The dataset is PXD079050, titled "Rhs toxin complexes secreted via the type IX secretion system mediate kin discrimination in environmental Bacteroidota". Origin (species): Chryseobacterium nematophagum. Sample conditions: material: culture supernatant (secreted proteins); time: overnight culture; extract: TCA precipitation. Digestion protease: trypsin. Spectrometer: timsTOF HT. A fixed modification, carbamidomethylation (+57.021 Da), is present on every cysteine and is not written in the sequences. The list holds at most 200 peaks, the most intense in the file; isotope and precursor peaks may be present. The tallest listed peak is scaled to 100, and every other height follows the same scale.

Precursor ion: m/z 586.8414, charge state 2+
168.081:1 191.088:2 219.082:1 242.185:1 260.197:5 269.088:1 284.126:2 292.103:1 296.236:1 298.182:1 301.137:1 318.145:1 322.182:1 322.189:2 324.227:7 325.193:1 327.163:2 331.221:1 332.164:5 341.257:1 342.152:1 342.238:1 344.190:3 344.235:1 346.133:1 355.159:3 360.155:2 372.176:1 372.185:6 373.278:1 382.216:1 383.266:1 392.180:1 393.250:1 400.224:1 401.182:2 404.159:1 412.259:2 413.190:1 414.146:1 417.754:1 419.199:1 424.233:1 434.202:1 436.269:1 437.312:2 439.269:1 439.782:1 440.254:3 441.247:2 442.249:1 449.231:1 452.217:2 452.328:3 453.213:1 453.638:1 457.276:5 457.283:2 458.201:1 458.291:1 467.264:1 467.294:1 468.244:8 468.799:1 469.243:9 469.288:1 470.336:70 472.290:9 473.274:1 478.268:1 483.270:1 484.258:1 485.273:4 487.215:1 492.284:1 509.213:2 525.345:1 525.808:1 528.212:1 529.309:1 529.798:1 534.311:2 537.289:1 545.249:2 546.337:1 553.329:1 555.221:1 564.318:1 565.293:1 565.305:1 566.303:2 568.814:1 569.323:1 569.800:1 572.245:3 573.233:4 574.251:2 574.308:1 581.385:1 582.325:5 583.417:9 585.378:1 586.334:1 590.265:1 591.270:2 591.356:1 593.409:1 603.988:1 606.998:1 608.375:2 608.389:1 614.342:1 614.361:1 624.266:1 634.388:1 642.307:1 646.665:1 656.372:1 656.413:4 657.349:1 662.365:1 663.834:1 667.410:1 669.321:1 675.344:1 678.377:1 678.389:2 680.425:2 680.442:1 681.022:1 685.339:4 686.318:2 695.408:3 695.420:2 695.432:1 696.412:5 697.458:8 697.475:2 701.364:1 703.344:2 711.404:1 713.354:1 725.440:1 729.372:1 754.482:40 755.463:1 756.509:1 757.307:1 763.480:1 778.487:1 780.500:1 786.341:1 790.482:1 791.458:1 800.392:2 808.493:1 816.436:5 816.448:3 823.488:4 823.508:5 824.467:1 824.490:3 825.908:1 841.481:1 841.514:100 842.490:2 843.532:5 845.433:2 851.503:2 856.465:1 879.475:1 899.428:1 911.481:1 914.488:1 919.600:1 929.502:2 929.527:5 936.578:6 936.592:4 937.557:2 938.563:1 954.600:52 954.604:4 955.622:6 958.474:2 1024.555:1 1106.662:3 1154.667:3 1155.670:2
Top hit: SMLSGNIPILK
Match probability: 0.99
Alternatives: n/a
Modifications: none; Chemical formula: C52H93N13O15S; Intensity explained: 57%; From protein: Methionine--tRNA ligase (metG, A0A3M7LAG3); Protein positions: 174-184; Taxon: Chryseobacterium nematophagum; Neutral mass: 1171.668 Da
What each peak is: 191.09 a2, 219.08 b2, 242.19 y2-H2O, 260.20 y2, 324.23 int. IPI, 332.16 b3, 372.19 int. LSGN, 373.28 y3, 401.18 b4-H2O, 412.26 y8-H2O(2+), 419.20 b4, 437.31 int. IPIL, 458.20 b5-H2O, 468.80 y9-H2O(2+), 469.29 y9-NH3(2+), 470.34 y4, 534.31 y10-H2O(2+), 572.25 b6-H2O, 573.23 b6-NH3, 583.42 y5, 590.27 b6, 680.43 y6-NH3, 685.34 b7-H2O, 686.32 b7-NH3, 697.46 y6, 703.34 b7, 754.48 y7, 800.39 b8, 823.51 y8-H2O, 841.51 y8, 936.59 y9-H2O, 954.60 y9